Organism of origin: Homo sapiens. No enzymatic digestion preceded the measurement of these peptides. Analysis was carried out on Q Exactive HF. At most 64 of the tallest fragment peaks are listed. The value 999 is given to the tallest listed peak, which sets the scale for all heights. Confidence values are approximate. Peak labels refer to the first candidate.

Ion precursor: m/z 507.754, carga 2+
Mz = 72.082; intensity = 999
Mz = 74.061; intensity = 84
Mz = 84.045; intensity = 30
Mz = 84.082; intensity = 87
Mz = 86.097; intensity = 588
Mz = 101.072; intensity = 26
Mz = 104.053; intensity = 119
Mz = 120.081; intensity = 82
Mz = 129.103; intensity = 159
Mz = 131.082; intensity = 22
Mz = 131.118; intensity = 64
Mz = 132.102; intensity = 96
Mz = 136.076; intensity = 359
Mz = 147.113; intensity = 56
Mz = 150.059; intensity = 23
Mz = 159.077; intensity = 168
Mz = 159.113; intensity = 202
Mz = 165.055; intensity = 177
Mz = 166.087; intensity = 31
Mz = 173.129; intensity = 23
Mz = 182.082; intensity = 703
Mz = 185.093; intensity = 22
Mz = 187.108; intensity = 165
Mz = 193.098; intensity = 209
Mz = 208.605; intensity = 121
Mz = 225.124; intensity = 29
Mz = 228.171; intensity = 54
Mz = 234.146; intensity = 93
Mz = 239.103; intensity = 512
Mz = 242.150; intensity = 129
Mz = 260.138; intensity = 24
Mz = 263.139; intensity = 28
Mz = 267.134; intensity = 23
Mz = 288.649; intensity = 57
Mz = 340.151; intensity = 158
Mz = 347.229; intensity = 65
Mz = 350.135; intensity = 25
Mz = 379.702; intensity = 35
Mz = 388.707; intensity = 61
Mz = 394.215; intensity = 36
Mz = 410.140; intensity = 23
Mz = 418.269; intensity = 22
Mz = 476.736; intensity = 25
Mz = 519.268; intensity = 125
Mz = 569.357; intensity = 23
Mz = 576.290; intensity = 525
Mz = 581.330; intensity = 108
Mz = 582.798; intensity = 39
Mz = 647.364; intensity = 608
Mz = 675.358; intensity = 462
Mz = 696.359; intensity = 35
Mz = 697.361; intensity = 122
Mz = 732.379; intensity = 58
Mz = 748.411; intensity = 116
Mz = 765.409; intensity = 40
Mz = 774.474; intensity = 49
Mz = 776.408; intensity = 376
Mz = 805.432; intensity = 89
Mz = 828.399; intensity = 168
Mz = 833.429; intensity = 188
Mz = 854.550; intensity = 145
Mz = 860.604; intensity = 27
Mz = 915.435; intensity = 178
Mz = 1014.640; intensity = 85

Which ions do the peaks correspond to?
- 182.082: y_1 +Y
- 239.103: y_2 +G
- 340.151: y_3 +T
- 519.268: b_4
- 260.138: b_4(2+)
- 576.290: b_5 +G
- 288.649: b_5(2+)
- 675.358: b_6 +V
- 776.408: b_7 +T
- 388.707: b_7(2+)
- 833.429: b_8 +G
- 379.702: b_7-H2O(2+)
- 647.364: a_6
- 748.411: a_7
- 805.432: a_8
- 131.082: internal-TG-CO
- 159.077: internal-TG
- 72.082: imm(V)
- 74.061: imm(T)
- 84.045: imm(Q-NH3)
- 101.072: imm(Q)
- 120.081: imm(F)
- 136.076: imm(Y)

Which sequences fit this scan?
  RSFQGVTGY, probability 99%